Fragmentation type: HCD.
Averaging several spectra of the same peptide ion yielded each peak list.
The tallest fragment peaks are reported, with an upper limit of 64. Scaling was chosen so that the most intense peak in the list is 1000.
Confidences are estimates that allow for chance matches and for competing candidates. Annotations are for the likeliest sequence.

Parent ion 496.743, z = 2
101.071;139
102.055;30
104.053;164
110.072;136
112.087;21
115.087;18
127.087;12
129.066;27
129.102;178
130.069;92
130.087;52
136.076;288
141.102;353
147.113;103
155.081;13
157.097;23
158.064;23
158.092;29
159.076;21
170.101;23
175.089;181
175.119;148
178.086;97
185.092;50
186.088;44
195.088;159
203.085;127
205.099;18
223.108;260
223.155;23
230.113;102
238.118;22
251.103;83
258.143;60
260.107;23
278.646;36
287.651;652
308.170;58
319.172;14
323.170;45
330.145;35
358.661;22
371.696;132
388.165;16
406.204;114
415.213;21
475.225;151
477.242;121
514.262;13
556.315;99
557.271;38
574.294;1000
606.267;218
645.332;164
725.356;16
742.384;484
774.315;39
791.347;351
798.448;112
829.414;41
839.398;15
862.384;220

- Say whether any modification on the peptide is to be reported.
  Modifications to report: none.

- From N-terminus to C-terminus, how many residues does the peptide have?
  A total of 10 residues.

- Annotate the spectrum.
  imm(R-NH3)	112.087
imm(Y)	136.076
int SP-CO	157.097
y1-NH3	158.092
int AS	159.076
y1	175.119
int SP	185.092
a2	223.108
b2	251.103
y6-H2O(2+)	278.646
y6(2+)	287.651
y3	319.172
y7(2+)	323.170
b3-H2O	330.145
y8(2+)	371.696
y4	406.204
y9(2+)	415.213
y5	477.242
y6-NH3	557.271
y6	574.294
y7	645.332
y8-NH3	725.356
y8	742.384
y9	829.414

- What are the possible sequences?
  YSPAPASGSR (prob. 99%)

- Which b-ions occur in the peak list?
  b2.